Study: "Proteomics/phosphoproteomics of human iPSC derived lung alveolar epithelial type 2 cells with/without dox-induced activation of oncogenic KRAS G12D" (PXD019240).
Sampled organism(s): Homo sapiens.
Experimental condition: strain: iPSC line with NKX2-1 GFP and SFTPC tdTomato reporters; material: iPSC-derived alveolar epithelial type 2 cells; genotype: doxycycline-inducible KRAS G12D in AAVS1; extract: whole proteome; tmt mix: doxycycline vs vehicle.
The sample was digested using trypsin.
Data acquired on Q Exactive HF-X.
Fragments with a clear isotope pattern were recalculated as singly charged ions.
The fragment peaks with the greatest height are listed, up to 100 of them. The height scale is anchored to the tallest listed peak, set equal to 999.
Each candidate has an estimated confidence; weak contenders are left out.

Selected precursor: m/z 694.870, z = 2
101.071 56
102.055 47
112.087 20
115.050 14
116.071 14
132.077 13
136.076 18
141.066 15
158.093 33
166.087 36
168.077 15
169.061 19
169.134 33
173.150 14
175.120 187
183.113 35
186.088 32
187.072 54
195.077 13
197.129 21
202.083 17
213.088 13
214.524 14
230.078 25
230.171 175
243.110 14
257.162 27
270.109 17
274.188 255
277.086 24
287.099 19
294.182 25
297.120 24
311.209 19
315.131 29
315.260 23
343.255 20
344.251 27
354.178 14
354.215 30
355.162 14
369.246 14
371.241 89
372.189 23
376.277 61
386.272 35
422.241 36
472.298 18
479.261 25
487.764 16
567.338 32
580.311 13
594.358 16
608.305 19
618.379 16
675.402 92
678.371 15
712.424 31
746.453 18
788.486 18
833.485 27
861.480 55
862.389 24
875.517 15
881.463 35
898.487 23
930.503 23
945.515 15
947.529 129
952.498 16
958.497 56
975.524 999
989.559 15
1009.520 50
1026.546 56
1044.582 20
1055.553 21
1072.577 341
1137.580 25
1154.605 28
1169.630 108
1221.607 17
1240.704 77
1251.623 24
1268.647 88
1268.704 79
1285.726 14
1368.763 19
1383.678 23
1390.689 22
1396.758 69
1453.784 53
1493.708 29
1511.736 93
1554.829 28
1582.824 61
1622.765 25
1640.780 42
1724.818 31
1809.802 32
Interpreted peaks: 376.277 (y1); 618.379 (y4); 675.402 (y5); 788.486 (y6); 875.517 (y7); 989.559 (y8); 115.050 (b2); 230.078 (b3); 287.099 (b4); 202.083 (a3); 101.071 (immonium Q); 230.171 (intact tag)
Assignment: GGDGINSIGGGQK(tmt) - 90%
Modifications: a TMT 6/10/11-plex tag on K13 | Chemical formula: C54[13C]4H98N17[15N]O21 | Calculated monoisotopic mass: 1387.7258 Da | Share of listed intensity explained: 10% | Bond coverage: 9 of 12 | Taxon: Homo sapiens | Precursor neutral mass: 1387.725 Da | Order not fixed by the main ion series: G10-Q12